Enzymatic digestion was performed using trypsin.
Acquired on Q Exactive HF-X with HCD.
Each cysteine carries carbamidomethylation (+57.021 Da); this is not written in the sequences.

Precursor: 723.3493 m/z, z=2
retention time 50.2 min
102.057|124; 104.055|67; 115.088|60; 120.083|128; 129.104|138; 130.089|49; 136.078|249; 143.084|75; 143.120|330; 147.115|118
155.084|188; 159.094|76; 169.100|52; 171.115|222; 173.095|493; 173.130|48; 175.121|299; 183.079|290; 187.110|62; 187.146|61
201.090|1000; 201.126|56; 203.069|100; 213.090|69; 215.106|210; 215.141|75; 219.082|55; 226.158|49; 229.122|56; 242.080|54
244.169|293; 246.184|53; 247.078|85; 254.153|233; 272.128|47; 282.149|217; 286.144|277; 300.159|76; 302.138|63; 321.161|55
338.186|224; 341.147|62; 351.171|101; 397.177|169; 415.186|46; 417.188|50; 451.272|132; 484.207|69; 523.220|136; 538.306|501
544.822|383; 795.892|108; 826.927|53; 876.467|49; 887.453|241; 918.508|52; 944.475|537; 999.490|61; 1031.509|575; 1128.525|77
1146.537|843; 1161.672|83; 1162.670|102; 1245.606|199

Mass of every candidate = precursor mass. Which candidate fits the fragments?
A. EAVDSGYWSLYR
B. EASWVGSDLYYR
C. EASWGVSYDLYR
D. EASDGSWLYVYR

A
Matched b and y fragment ions: 12 for A, 4 for B, 5 for C and 4 for D.

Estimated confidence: 99%
Annotation:
102.057,a1
136.078,Y immonium
143.120,int(AV-CO)
159.094,W immonium
171.115,int(AV)
173.095,a2
173.130,int(SL-CO)
175.121,y1
183.079,b2-H2O
187.110,int(VD-CO)
201.090,b2
201.126,int(SL)
203.069,int(DS)
215.106,int(VD)
282.149,b3-H2O
286.144,int(AVD)
300.159,b3
302.138,int(VDS)
321.161,y2-NH3
338.186,y2
397.177,b4-H2O
415.186,b4
451.272,y3
484.207,b5-H2O
538.306,y4
887.453,y6
944.475,y7
1031.509,y8
1128.525,y9-H2O
1146.537,y9
1245.606,y10